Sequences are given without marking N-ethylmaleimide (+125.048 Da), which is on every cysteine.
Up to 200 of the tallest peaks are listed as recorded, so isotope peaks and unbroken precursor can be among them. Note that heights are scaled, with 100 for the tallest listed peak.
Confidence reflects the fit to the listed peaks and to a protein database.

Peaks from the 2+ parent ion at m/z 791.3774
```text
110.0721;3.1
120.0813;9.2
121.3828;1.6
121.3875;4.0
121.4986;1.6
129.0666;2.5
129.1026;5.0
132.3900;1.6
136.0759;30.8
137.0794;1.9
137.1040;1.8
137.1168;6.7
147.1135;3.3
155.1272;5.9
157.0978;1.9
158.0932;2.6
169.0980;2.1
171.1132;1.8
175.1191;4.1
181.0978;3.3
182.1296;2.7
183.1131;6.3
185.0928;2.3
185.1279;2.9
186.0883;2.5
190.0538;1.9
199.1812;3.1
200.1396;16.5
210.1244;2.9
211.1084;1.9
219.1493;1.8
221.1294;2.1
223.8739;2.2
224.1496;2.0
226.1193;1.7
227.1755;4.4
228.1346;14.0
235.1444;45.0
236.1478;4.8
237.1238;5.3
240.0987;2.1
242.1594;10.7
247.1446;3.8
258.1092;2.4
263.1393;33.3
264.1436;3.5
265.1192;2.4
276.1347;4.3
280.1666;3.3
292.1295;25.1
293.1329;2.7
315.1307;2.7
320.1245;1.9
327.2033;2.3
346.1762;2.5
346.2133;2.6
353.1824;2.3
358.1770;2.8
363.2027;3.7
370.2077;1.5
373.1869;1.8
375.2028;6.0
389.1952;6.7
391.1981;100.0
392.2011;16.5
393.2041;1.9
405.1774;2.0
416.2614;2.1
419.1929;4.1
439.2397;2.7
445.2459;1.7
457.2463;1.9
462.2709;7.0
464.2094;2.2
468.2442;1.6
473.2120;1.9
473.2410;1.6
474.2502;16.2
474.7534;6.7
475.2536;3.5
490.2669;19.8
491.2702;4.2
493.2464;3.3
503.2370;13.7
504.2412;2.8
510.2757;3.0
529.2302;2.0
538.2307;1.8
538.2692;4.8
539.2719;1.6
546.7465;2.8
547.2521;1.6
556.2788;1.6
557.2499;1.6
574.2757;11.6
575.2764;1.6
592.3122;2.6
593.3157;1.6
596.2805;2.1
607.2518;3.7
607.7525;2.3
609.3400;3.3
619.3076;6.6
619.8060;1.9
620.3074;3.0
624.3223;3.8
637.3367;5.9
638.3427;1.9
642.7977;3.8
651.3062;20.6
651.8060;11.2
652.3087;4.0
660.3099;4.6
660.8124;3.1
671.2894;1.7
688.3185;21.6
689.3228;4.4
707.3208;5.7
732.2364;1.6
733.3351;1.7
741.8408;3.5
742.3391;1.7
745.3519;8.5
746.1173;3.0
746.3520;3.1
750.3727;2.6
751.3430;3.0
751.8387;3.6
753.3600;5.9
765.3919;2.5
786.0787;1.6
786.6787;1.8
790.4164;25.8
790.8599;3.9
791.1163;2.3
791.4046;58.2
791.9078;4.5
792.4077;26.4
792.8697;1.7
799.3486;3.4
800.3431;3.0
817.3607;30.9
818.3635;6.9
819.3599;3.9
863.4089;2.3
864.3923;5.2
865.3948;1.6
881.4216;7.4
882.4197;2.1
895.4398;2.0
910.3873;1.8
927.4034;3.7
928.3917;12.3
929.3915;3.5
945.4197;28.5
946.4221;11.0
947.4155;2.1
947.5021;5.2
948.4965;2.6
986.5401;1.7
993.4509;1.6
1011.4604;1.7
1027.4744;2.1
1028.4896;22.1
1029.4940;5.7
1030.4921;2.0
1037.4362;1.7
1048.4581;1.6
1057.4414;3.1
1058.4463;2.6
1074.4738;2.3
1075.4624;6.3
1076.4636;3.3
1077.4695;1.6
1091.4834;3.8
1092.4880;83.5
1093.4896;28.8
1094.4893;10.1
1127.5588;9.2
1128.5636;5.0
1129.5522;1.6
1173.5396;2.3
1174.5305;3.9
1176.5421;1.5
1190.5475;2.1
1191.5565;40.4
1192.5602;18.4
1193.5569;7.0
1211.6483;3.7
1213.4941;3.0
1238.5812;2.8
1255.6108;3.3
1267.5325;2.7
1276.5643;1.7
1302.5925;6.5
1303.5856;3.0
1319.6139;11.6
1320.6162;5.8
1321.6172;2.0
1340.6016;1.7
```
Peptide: VYQVFQENANM[+15.9949]SK[+8.0142] (99%)
Chemical formula: C62[13C]6H104N16[15N]2O23S; Calculated mass: 1580.7384 Da; Error: +1.1 ppm; Explained intensity: 71%; Residues the ladder does not order: none
Annotation: y1 +K[+8.0142] at 155.13; y2 +S at 242.16; y3 +M[+15.9949] at 389.20; y4 +N at 503.24; y5 +A at 574.28; y6 +N at 688.32; y7 +E at 817.36; y8 +Q at 945.42; y8^2 at 473.21; y9 +F at 1092.49; y9^2 at 546.75; y10 +V at 1191.56; y10^2 at 596.28; y11 +Q at 1319.61; y11^2 at 660.31; y12^2 +Y at 741.84; b2 +VY at 263.14; b3 +Q at 391.20; b4 +V at 490.27; b5 +F at 637.34; b6 +Q at 765.39; b11 at 1340.60; y1-H2O at 137.12; y2-H2O at 224.15; y4-CH4SO at 439.24; y5-CH4SO at 510.28; y5-NH3 at 557.25; y6-CH4SO at 624.32; y6-NH3 at 671.29; y7-CH4SO at 753.36; y7-H2O at 799.35; y8-CH4SO at 881.42; y8-H2O at 927.40; y8-NH3 at 928.39; y8-H2O^2 at 464.21; y9-CH4SO at 1028.49; y9-H2O at 1074.47; y9-NH3 at 1075.46; y9-NH3^2 at 538.23; y10-CH4SO at 1127.56; y10-H2O at 1173.54; y10-NH3 at 1174.53; y11-CH4SO at 1255.61; y11-NH3 at 1302.59; y11-H2O^2 at 651.31; y12-NH3^2 at 733.34; b3-H2O at 373.19; b4-NH3 at 473.24; b10-NH3 at 1176.54; a2 at 235.14; a3 at 363.20; a4 at 462.27; a5 at 609.34; int. NA-CO at 158.09; int. NA at 186.09; int. QV-CO at 200.14; int. VF-CO at 219.15; int. QV at 228.13; int. QE-H2O at 240.10; int. VF at 247.14; int. QE at 258.11; int. FQ at 276.13; int. YQ at 292.13; int. ENA at 315.13; int. QVF at 375.20; int. FQE at 405.18; int. YQVF at 538.27; F immonium at 120.08; Y immonium at 136.08; Y immonium iso1 at 137.08; a2 iso1 at 236.15; b2 iso1 at 264.14; int. YQ iso1 at 293.13; b3 iso1 at 392.20; b3 iso2 at 393.20; b4 iso1 at 491.27; y4 iso1 at 504.24; int. YQVF iso1 at 539.27; y9^2 iso1 at 547.25; y5 iso1 at 575.28; b5 iso1 at 638.34; y11-H2O^2 iso1 at 651.81; y11-H2O^2 iso2 at 652.31; y11^2 iso1 at 660.81; y6 iso1 at 689.32; y12^2 iso1 at 742.34; y7 iso1 at 818.36; y7 iso2 at 819.36; y8-CH4SO iso1 at 882.42; y8-NH3 iso1 at 929.39; y8 iso1 at 946.42; y9-CH4SO iso1 at 1029.49; y9-CH4SO iso2 at 1030.49; y9-NH3 iso1 at 1076.46; y9-NH3 iso2 at 1077.47; y9 iso1 at 1093.49; y9 iso2 at 1094.49; y10-CH4SO iso1 at 1128.56; y10 iso1 at 1192.56; y10 iso2 at 1193.56; y11-NH3 iso1 at 1303.59; y11 iso1 at 1320.62; y11 iso2 at 1321.62

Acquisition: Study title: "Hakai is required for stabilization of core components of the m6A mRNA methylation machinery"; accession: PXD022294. Organism: Drosophila melanogaster. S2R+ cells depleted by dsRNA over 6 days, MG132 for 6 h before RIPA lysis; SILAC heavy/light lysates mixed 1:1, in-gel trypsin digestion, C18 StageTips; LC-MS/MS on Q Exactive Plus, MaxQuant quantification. Sample conditions: strain: S2R+; material: cells; silac mix: Hakai knockdown (heavy) vs lacZ control knockdown (light), forward. Digested with trypsin. Spectra were recorded on Q Exactive Plus using HCD fragmentation.